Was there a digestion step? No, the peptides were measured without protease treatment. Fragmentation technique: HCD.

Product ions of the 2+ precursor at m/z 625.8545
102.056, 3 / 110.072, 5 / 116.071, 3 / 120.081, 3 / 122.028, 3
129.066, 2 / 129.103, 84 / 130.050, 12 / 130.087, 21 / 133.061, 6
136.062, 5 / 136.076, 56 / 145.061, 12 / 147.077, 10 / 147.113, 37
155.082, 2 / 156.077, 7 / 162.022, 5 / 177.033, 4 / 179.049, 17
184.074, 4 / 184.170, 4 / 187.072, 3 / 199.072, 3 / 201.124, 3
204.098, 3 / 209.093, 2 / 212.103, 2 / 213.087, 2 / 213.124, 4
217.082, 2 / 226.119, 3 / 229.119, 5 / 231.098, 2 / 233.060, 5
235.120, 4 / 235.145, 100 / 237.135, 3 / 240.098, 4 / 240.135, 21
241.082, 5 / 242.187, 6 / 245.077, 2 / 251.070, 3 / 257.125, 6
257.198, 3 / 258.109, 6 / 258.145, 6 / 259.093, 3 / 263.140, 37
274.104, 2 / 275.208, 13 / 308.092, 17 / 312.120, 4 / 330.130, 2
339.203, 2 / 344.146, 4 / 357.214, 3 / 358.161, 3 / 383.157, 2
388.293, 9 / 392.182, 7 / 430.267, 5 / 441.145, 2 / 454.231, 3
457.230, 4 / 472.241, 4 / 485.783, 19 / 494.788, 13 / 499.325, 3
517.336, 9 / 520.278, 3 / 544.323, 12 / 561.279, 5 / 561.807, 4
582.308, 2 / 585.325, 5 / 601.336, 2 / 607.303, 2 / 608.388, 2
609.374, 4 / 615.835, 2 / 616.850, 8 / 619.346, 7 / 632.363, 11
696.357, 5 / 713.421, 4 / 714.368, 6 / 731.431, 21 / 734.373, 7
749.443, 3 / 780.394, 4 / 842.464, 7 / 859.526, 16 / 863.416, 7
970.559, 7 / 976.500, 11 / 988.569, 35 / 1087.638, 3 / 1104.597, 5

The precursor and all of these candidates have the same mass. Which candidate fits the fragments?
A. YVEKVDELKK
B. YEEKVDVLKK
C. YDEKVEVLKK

YVEKVDELKK, option A.

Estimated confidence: high, 99%
Peak labels:
147.113 y1
275.208 y2
388.293 y3
517.336 y4
632.363 y5
731.431 y6
859.526 y7
430.267 y7²⁺
988.569 y8
494.788 y8²⁺
1087.638 y9
544.323 y9²⁺
263.140 b2
392.182 b3
520.278 b4
619.346 b5
734.373 b6
863.416 b7
976.500 b8
1104.597 b9
129.103 y1-H2O
130.087 y1-NH3
257.198 y2-H2O
499.325 y4-H2O
713.421 y6-H2O
357.214 y6-H2O²⁺
970.559 y8-H2O
485.783 y8-H2O²⁺
601.336 b5-H2O
235.145 a2
616.850 prec-H2O²⁺
201.124 internal-VE-CO
217.082 internal-DE-CO
229.119 internal-VE
240.135 internal-EK-H2O
242.187 internal-LK
245.077 internal-DE
258.145 internal-EK
344.146 internal-VDE
358.161 internal-DEL
457.230 internal-VDEL
472.241 internal-EKVD
102.056 immonium E
136.076 immonium Y